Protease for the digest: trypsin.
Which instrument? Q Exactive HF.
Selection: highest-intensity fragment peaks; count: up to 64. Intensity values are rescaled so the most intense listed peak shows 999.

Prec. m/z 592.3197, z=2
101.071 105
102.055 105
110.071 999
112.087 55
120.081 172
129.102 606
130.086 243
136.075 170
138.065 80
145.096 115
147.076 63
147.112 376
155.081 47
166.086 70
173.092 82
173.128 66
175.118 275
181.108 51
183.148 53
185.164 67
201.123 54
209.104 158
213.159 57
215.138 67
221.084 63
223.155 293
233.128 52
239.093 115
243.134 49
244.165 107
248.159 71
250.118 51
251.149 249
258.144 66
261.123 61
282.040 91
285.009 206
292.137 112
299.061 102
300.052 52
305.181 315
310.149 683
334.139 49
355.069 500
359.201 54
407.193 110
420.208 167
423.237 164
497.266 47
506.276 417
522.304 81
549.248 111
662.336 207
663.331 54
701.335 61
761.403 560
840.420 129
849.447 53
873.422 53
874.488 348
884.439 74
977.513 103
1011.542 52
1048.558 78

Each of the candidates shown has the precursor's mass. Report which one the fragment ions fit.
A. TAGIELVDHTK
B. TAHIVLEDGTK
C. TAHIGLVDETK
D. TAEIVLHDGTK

Answer: B

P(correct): 99%
Annotation:
102.055,imm E
110.071,imm H
129.102,y1-H2O+
130.086,y1-NH3+
145.096,a2+
147.112,y1+
155.081,b2-H2O+
173.092,b2+
181.108,int(AH-CO)
185.164,int(IV-CO)
209.104,int(AH)
213.159,int(IV)
215.138,int(LE-CO)
223.155,int(HI-CO)
243.134,int(LE)
248.159,y2+
251.149,int(HI)
292.137,b3-H2O+
305.181,y3+
310.149,b3+
420.208,y4+
423.237,b4+
497.266,y9-H2O++
506.276,y9++
522.304,b5+
549.248,y5+
662.336,y6+
761.403,y7+
874.488,y8+
1011.542,y9+